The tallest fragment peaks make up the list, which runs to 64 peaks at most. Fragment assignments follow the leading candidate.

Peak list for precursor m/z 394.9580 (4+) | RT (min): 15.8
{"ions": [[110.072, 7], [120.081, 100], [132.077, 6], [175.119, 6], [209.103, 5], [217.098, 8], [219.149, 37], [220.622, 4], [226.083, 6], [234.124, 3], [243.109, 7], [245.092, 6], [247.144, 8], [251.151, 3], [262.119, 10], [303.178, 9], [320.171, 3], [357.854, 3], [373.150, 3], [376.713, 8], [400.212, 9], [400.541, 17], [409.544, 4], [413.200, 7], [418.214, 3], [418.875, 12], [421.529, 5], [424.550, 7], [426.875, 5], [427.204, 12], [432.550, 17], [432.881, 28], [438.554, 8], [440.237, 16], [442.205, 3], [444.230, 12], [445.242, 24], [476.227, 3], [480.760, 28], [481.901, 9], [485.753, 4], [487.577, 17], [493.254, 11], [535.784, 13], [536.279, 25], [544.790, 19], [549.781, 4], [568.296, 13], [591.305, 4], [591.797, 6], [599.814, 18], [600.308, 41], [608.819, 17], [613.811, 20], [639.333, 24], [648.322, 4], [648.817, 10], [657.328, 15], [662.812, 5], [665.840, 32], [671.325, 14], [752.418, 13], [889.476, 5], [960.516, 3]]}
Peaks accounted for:
- y1, 175.119
- y2, 303.178
- y3, 440.237
- y3 2+, 220.622
- y4, 568.296
- y5, 639.333
- y5 2+, 320.171
- y6, 752.418
- y6 2+, 376.713
- y7, 889.476
- y7 2+, 445.242
- y8, 960.516
- y8 2+, 480.760
- y9 2+, 544.790
- y10 2+, 608.819
- y11 2+, 665.840
- y11 3+, 444.230
- y12 3+, 493.254
- b2, 247.144
- b7 2+, 413.200
- y9-NH3 2+, 536.279
- y10-NH3 2+, 600.308
- y11-NH3 2+, 657.328
- a2, 219.149
- int. AH, 209.103
- int. FN-CO, 234.124
- int. NQ, 243.109
- int. HL, 251.151
- int. FN, 262.119
- int. NQQA, 442.205
- immonium H, 110.072
- immonium F, 120.081
Peptide candidates:
1) VFNQQAHLAQHQR (confidence 99%)
Modifications: none
Elemental formula: C68H105N25O19
Monoisotopic mass: 1575.8019 Da
Matched intensity: 64%
Cleavages seen: 12 of 12

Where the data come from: The sample: run type: standard. Fragmented by HCD. Origin: chemical peptide synthesis.